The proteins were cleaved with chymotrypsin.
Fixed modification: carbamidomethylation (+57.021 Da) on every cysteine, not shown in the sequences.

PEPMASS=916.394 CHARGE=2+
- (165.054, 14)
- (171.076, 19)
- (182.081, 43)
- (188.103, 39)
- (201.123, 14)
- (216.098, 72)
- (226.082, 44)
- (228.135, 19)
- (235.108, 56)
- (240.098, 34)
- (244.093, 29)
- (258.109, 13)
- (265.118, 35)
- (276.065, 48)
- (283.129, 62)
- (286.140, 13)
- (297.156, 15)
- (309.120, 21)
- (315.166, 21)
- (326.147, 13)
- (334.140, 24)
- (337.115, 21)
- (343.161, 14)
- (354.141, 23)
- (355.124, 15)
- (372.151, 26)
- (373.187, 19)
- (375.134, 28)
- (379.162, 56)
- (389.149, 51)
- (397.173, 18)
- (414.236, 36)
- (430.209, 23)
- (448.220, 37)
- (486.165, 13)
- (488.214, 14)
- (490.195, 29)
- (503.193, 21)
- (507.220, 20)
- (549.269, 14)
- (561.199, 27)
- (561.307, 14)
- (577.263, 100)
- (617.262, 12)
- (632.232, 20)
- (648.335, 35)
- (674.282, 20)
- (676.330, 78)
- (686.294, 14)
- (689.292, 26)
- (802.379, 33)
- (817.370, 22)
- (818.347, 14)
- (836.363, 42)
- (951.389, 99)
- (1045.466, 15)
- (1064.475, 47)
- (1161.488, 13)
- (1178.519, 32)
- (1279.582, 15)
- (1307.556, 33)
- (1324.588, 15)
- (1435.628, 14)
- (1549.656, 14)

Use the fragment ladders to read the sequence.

The 2+ precursor at m/z 916.394 corresponds to a neutral mass of 1830.773 Da.

y ions: C-terminus first, starting mass water plus a proton (19.018):
y1 182.081: +163.063 = Y
y2 283.129: +101.048 = T
y3 397.173: +114.044 = N
Final y -> MH+: 1434.61 = a gap, left open

b series, reading in from the N-terminus, initial value a proton (1.007):
b? 448.220: +447.213 = a gap, left open
b? 577.263: +129.043 = E
b? 676.330: +99.067 = V
b? 836.363: +160.033 = C(+57.02)
b? 951.389: +115.026 = D
b? 1064.475: +113.086 = L/I
b? 1178.519: +114.044 = N
b? 1307.556: +129.037 = E
b? 1435.628: +128.072 = Q
b? 1549.656: +114.028 = N
Subtract the last b ion from the whole peptide (MH+, less water): 264.11 = a gap, perhaps T + Y

Result: {447.213}EVCDLNEQNTY, incomplete where a mass is shown. L stands for leucine or isoleucine, which have the same mass.

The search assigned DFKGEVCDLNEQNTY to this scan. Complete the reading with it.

The gap of 447.213 is DFKG, calculated 447.212.
Peptide mass: 1830.773 Da (calculated).

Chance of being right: 99%
Assignments: {"y1": 182.081, "internal NT-CO": 188.103, "internal NT": 216.098, "internal NE-H2O": 226.082, "internal LN": 228.135, "a2": 235.108, "internal EQ-H2O": 240.098, "internal NE": 244.093, "internal EQ": 258.109, "y2-H2O": 265.118, "internal CD": 276.065, "y2": 283.129, "internal GEV": 286.140, "internal KGE-H2O": 297.156, "internal KGE": 315.166, "internal DLN": 343.161, "internal NEQ-H2O": 354.141, "internal NEQ": 372.151, "b3-H2O": 373.187, "internal VCD": 375.134, "y3-H2O": 379.162, "internal EVC": 389.149, "y3": 397.173, "internal KGEV": 414.236, "b4-H2O": 430.209, "b4": 448.220, "internal CDLN": 503.193, "y4-H2O": 507.220, "a5": 549.269, "b5": 577.263, "a6": 648.335, "b6": 676.330, "b7-H2O": 818.347, "b7": 836.363, "b8": 951.389, "b9": 1064.475, "b10-NH3": 1161.488, "b10": 1178.519, "b11": 1307.556, "b12": 1435.628, "b13": 1549.656}